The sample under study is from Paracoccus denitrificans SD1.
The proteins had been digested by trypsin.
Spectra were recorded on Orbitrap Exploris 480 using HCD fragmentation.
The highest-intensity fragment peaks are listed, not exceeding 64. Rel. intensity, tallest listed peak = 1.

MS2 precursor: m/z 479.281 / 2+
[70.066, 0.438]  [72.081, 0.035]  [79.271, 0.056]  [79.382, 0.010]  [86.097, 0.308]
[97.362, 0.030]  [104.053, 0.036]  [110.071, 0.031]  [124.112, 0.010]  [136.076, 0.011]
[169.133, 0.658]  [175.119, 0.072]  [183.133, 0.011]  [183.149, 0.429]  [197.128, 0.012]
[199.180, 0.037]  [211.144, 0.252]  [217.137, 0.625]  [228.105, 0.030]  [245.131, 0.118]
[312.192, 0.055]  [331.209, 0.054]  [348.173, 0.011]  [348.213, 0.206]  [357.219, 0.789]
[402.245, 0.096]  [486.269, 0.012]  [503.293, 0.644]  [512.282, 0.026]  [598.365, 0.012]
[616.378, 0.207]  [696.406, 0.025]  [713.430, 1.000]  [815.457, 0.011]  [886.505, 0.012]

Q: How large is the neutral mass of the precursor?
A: Taking the proton mass 1.00728 off the m/z and then multiplying by 2 gives 956.547 Da.

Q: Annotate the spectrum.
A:
175.12: y1 +R
331.21: y3 +GV
402.25: y4 +A
503.29: y5 +T
616.38: y6 +L
713.43: y7 +P
357.22: y7++
245.13: b2 +LM
486.27: y5-NH3
598.37: y6-H2O
696.41: y7-NH3
348.21: y7-H2O++
217.14: a2
183.15: PL-CO internal
211.14: PL internal
312.19: PLT internal
70.07: Imm-P
72.08: Imm-V
86.10: Imm-L/I
104.05: Imm-M

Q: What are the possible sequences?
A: LMPLTAGVR (very high, 99%)

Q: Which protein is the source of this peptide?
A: Inositol-1-monophosphatase (Pden_0707, A1AZX5), residues 176 to 184.

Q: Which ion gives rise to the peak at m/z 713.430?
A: The ion observed at m/z 713.430 is y7. It represents the last 7 residues (PLTAGVR), charge 1+.

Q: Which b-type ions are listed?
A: b2.